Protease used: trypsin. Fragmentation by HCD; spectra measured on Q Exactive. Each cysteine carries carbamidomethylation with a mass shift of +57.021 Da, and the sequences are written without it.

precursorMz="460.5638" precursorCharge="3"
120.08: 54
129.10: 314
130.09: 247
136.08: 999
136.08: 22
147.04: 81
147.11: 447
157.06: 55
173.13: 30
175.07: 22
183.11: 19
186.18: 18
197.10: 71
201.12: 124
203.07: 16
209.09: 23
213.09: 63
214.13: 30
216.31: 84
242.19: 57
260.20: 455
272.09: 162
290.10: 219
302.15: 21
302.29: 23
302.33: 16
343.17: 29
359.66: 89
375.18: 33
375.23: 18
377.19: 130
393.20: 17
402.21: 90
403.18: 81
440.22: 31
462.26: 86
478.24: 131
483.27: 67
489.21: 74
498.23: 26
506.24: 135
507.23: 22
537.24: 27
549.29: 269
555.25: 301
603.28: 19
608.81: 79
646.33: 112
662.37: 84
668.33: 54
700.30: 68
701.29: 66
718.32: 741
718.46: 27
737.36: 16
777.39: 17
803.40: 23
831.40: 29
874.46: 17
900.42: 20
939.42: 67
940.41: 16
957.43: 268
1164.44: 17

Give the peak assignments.
147.11 is y1 +K, 260.20 is y2 +I, 462.26 is y4 +SD, 549.29 is y5 +S, 662.37 is y6 +L, 777.39 is y7 +D, 608.81 is y11++, 377.19 is b3 +YGR, 506.24 is b4 +E, 603.28 is b5 +P, 302.15 is b5++, 718.32 is b6 +D, 359.66 is b6++, 831.40 is b7 +L, 129.10 is y1-H2O, 130.09 is y1-NH3, 242.19 is y2-H2O, 489.21 is b4-NH3, 700.30 is b6-H2O, 701.29 is b6-NH3, 900.42 is b8-H2O, 478.24 is a4, 157.06 is int. SS-H2O, 173.13 is int. LS-CO, 175.07 is int. SS, 183.11 is int. LS-H2O, 201.12 is int. LS, 203.07 is int. SD, 213.09 is int. PD, 214.13 is int. GR, 272.09 is int. SSD-H2O, 290.10 is int. SSD, 343.17 is int. GRE, 403.18 is int. DLSS, 440.22 is int. GREP, 498.23 is int. REPD, 136.08 is imm. Y

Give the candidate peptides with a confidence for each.
YGREPDLSSDIK (confidence 99%)

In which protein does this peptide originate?
Major urinary protein 11 (Mup11, P04938), residues 139 to 150 (other genes whose proteins hold it: 17).

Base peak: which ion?
The signal at m/z 136.08 corresponds to imm. Y, namely the immonium ion of tyrosine.

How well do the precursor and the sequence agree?
From the calculated m/z, 460.5649, an error of -2.4 ppm follows.

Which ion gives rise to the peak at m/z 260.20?
m/z 260.20 is y2: the last 2 residues (IK), charge 1+.